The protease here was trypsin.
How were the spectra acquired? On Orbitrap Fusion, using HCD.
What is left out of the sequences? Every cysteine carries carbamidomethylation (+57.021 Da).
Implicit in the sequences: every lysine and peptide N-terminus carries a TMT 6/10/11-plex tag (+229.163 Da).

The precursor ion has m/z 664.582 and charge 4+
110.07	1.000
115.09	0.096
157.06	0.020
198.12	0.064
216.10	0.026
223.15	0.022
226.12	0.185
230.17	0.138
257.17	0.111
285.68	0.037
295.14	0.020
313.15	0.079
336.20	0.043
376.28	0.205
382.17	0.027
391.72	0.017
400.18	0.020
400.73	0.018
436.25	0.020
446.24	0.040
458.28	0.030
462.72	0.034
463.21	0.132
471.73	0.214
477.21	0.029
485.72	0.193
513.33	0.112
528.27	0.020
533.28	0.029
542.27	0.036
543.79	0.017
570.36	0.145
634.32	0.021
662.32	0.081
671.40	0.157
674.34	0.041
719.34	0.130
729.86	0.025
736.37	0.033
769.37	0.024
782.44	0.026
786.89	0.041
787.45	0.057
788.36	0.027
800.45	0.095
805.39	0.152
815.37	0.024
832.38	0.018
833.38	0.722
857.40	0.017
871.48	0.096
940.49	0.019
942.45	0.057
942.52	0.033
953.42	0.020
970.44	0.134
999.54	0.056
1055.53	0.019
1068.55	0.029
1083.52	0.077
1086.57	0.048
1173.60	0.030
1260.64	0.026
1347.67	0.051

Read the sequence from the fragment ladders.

Precursor m/z 664.582 at 4+ works out to 2654.299 Da neutral mass.

y ladder (C-terminus first), start = water + proton (19.018):
y1 376.28: +357.26 = K(+229.16)
y2 513.33: +137.05 = H
y3 570.36: +57.03 = G
y4 671.40: +101.04 = T
y5 800.45: +129.05 = E
y6 871.48: +71.03 = A
y7 942.52: +71.04 = A
y8 999.54: +57.02 = G
y9 1086.57: +87.03 = S
y10 1173.60: +87.03 = S
y11 1260.64: +87.04 = S
y12 1347.67: +87.03 = S
MH+ - last y ion: 1307.64 = residues left unassigned

Reading from the N-terminal end, the b series starts at a proton (1.007):
b2 446.24: +445.23 = a gap (could be D + T, or E + S, after taking off the terminal +229.16, in either order)
b3 533.28: +87.04 = S
b4 662.32: +129.04 = E
b5 719.34: +57.02 = G
b6 833.38: +114.04 = N
b7 970.44: +137.06 = H
b8 1083.52: +113.08 = L/I

From b 1083.52, y 1347.67 and the neutral mass: 225.12 = a gap (could be P + Q, in either order)

The steps fix [445.23]SEGNHL[225.12]SSSSGAAETGHK, where a mass stands for residues that they leave open. Any L could be I.

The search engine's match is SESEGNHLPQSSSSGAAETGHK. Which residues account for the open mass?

Gap 445.23 -> [TMT6plex]-SE (445.238)
Gap 225.12 -> PQ (225.111)
Its calculated mass is 2654.294 Da, and the precursor gives 2654.299.

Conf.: 99%
Interpreted peaks: 110.07 = imm H, 198.12 = int. PQ-28, 216.10 = int. QS, 226.12 = int. PQ, 230.17 = tag ion, 257.17 = y2^2, 285.68 = y3^2, 295.14 = int. PQS-18, 313.15 = int. PQS, 336.20 = y4^2, 376.28 = y1, 391.72 = y5-18^2, 400.18 = int. PQSS, 400.73 = y5^2, 436.25 = y6^2, 446.24 = b2, 477.21 = b7-17^2, 485.72 = b7^2, 513.33 = y2, 533.28 = b3, 542.27 = b8^2, 543.79 = y9^2, 570.36 = y3, 634.32 = a4, 662.32 = b4, 671.40 = y4, 674.34 = y12^2, 719.34 = b5, 729.86 = y13-17^2, 782.44 = y5-18, 786.89 = y14^2, 800.45 = y5, 805.39 = a6, 815.37 = b6-18, 833.38 = b6, 857.40 = b15^2, 871.48 = y6, 942.45 = a7, 942.52 = y7, 953.42 = b7-17, 970.44 = b7, 999.54 = y8, 1055.53 = a8, 1068.55 = y9-18, 1083.52 = b8, 1086.57 = y9, 1173.60 = y10, 1260.64 = y11, 1347.67 = y12